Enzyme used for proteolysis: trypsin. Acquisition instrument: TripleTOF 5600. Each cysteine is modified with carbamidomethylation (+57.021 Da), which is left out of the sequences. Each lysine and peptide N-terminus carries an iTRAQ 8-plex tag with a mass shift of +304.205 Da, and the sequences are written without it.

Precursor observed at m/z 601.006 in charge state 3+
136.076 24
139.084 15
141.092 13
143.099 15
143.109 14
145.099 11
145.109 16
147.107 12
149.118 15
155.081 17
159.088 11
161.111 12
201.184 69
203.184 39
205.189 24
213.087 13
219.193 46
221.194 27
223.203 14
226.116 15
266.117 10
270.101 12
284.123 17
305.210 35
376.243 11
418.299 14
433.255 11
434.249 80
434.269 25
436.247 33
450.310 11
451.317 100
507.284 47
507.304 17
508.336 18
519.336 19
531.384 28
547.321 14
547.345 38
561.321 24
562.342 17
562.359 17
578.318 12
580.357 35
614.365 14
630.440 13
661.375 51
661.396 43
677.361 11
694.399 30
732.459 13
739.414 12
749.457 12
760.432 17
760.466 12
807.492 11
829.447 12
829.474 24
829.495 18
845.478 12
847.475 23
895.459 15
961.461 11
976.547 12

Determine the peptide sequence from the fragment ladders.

Neutral precursor mass: 1799.996 Da, from m/z 601.006 at charge 3+.

Series: y; read from: C-terminus; start: water plus a proton (19.018):
y1 451.317: +432.299 = K(+304.21)
y2 580.357: +129.040 = E
y3 694.399: +114.042 = N
y4 807.492: +113.093 = L/I
End of the y ladder to MH+: 993.51 = an unresolved gap

b ions: N-terminus first, starting mass one proton (1.007):
b1 434.249: +433.242 = E with the terminal +304.21
b2 547.345: +113.096 = L/I
b3 661.375: +114.030 = N
b5 847.475: +186.100 = possibly S + V

b 847.475 plus y 807.492 differs from the neutral mass plus two protons by 147.04 = F

So far the sequence reads ELN<186.100>FLNEK, with masses in place of the unread parts. L stands for leucine or isoleucine, which have the same mass.

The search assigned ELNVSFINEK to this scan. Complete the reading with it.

VS weighs 186.100, for the gap of 186.100.
Calculated mass 1800.024 Da; observed 1799.996 Da.

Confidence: fairly confident
Peak assignments: whole tag = 305.21, b1 = 434.25, y1 = 451.32, a2 = 519.34, b2 = 547.35, y2-H2O = 562.34, y2 = 580.36, b3 = 661.38, y3-NH3 = 677.36, y3 = 694.40, b4 = 760.47, y4 = 807.49, b5-H2O = 829.47, b5 = 847.48, b6-H2O = 976.55